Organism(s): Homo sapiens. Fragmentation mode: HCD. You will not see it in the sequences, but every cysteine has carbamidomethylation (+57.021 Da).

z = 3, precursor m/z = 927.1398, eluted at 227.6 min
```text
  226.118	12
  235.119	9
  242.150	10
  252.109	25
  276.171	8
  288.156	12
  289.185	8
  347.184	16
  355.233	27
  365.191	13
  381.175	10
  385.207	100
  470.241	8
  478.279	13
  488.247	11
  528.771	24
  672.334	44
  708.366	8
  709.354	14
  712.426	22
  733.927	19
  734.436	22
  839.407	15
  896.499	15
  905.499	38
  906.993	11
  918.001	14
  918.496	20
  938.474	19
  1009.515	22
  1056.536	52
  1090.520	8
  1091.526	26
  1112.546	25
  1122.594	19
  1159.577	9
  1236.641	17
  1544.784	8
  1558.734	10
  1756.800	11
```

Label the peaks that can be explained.
288.16 (y3 +PAT); 385.21 (y4 +P); 1056.54 (y10); 528.77 (y10²⁺); 252.11 (b2 +HN); 365.19 (b3 +L); 478.28 (b4 +I); 708.37 (b6 +TE); 839.41 (b7 +M); 938.47 (b8 +V); 1009.52 (b9 +A); 1122.59 (b10 +L); 1236.64 (b11 +N); 347.18 (b3-H2O); 276.17 (internal FK); 381.18 (internal PPAD); 488.25 (internal PDFK); 672.33 (internal PPADYK)

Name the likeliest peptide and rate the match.
HNLITEMVALNPDFKPPADYKPPAT, probability 0.99